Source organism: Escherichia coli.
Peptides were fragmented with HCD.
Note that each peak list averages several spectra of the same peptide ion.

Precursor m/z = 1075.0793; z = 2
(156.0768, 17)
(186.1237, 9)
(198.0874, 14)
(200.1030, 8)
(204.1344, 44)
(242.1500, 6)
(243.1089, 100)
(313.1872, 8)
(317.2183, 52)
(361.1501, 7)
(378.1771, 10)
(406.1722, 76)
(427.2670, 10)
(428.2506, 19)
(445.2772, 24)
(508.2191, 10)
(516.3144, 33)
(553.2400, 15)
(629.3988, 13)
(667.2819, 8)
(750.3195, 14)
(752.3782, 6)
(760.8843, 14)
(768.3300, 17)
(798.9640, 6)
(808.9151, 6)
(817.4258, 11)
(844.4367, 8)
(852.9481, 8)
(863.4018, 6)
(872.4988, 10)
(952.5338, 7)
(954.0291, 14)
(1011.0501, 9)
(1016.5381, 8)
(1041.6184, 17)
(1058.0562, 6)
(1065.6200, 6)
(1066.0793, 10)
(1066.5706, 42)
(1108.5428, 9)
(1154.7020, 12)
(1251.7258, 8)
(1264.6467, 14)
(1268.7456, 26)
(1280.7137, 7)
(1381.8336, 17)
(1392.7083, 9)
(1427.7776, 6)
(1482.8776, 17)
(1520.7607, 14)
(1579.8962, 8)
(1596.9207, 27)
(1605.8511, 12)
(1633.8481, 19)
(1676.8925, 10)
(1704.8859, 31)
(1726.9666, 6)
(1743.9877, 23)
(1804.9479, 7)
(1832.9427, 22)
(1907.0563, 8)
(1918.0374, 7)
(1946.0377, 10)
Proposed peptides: {"[+57.0215]-ANYFNTLNLRQQLAQLGK": 0.99}
Mods: carbamidomethylation on the N-terminus; Intensity explained: 92%; Bond coverage: 16 of 17; Source protein: Ketol-acid reductoisomerase (NADP(+)) (ilvC, P05793); Position in protein: 2-19; Organism: Escherichia coli; Order taken from the database: G17-K18
Marked peaks: 186.1237: y2-18; 200.1030: AQ internal; 204.1344: y2; 242.1500: QL internal; 243.1089: b2; 313.1872: QLA internal; 317.2183: y3; 378.1771: a3; 406.1722: b3; 427.2670: y4-18; 428.2506: y4-17; 445.2772: y4; 516.3144: y5; 553.2400: b4; 629.3988: y6; 667.2819: b5; 750.3195: b6-18; 752.3782: b12-17^2; 760.8843: b12^2; 768.3300: b6; 798.9640: y14^2; 808.9151: b13-17^2; 817.4258: b13^2; 844.4367: b14-17^2; 852.9481: b14^2; 863.4018: b7-18; 872.4988: y15^2; 954.0291: y16^2; 1011.0501: y17^2; 1041.6184: y9; 1066.0793: p-18^2; 1066.5706: p-17^2; 1108.5428: b9; 1154.7020: y10; 1251.7258: y11-17; 1264.6467: b10; 1268.7456: y11; 1381.8336: y12; 1392.7083: b11; 1482.8776: y13; 1520.7607: b12; 1579.8962: y14-17; 1596.9207: y14; 1605.8511: a13; 1633.8481: b13; 1676.8925: a14; 1704.8859: b14; 1726.9666: y15-17; 1743.9877: y15; 1804.9479: a15; 1832.9427: b15; 1907.0563: y16; 1918.0374: a16; 1946.0377: b16